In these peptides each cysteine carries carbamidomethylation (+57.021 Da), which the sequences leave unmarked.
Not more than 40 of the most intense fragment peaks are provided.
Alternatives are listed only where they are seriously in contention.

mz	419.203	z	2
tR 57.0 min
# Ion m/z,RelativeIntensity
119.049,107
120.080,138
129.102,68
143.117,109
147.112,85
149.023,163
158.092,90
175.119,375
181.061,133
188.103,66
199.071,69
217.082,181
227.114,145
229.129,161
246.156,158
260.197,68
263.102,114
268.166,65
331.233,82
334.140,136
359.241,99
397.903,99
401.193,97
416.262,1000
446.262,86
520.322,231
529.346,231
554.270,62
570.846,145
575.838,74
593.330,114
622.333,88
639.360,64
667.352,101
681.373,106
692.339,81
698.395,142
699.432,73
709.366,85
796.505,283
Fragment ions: y1 at 147.112, y2 at 260.197, y3 at 331.233, y4 at 446.262, y5 at 593.330, y1-H2O at 129.102, a2 at 217.082, Imm-F at 120.080
Candidates:
#1 DEFDALK [90%]
Formula: C37H56N8O14; Calculated mass: 836.3916 Da; Matched intensity: 14%; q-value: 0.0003; Source protein: Phosphoenolpyruvate carboxykinase [GTP] (pckG, P9WIH3); Observed mass: 836.391 Da

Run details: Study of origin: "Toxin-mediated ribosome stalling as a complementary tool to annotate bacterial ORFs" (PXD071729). Derived from Mycobacterium tuberculosis H37Rv. Proteolytic enzyme: trypsin. Source instrument: Orbitrap Eclipse.